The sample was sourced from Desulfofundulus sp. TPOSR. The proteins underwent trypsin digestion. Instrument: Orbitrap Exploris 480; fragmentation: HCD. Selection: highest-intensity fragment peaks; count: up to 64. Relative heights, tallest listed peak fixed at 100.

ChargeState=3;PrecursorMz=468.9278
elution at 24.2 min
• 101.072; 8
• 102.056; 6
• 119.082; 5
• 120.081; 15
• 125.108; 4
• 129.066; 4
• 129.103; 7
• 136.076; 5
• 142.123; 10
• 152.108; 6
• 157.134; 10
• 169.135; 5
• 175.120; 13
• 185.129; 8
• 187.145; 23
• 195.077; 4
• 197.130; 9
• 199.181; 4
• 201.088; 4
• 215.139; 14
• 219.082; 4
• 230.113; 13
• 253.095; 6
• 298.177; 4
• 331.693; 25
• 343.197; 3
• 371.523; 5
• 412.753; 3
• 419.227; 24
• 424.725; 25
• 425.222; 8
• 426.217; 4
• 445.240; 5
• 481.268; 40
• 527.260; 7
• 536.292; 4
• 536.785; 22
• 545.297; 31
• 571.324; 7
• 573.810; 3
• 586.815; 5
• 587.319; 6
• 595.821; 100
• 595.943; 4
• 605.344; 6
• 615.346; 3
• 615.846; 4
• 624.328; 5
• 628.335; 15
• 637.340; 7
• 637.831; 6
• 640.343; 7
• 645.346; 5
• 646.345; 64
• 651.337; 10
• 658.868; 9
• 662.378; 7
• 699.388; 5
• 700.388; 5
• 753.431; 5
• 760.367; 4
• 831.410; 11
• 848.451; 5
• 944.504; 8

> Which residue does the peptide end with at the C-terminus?
Arginine, symbol R.

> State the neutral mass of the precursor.
1403.762 Da, found by subtracting 1.00728 from the m/z and multiplying the difference by 3.

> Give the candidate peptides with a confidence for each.
LTTQIADSIMRR
Confidence: 99%

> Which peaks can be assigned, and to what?
175.120 y1 | 662.378 y5 | 331.693 y5++ | 848.451 y7 | 424.725 y7++ | 481.268 y8++ | 545.297 y9++ | 595.821 y10++ | 646.345 y11++ | 215.139 b2 | 445.240 y3-NH3 | 645.346 y5-NH3 | 831.410 y7-NH3 | 944.504 y8-NH3 | 536.292 y9-H2O++ | 536.785 y9-NH3++ | 586.815 y10-H2O++ | 637.340 y11-H2O++ | 637.831 y11-NH3++ | 197.130 b2-H2O | 298.177 b3-H2O | 187.145 a2 | 157.134 int. IA-CO | 185.129 int. IA | 230.113 int. TQ | 343.197 int. TQI | 101.072 immonium Q | 587.319 y10-H2O++ isotope

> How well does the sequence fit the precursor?
A theoretical m/z of 468.9258 puts the error at +4.3 ppm.

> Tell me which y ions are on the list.
y1, y5, y7, y8, y9, y10 and y11.